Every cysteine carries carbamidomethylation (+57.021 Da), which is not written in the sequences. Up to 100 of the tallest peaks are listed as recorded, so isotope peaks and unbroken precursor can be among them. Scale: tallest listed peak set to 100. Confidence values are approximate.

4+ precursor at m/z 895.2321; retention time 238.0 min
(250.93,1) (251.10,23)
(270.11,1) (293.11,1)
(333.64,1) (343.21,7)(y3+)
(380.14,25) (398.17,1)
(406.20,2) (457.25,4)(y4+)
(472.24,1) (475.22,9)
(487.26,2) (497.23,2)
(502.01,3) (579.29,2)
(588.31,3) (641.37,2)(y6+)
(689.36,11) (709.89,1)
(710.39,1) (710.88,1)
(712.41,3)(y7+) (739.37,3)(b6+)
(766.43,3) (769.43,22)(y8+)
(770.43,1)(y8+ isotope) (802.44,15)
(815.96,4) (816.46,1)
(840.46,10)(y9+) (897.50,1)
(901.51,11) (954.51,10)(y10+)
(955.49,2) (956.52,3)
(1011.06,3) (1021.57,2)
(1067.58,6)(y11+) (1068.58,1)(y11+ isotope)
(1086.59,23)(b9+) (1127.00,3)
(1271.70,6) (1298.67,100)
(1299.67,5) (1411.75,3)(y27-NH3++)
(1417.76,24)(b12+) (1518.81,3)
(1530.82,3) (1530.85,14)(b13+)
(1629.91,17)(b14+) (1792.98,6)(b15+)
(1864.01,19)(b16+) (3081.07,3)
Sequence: LPDYLHPLHLAFLVYALVGCFALNAGAALNPAR
Confidence: 45%
Next best: IPDYLHPLHLAFLVYAIVGCFALNAGAALNPAR (prob. 45%)
These differ only by I and L, which have the same mass.
Observed mass: 3576.899 Da

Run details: The specimen is from Schistosoma mansoni. Sample conditions: material: male posterior third (back end); time: adult, 45 days after mouse infection; sex: male. Enzyme: trypsin.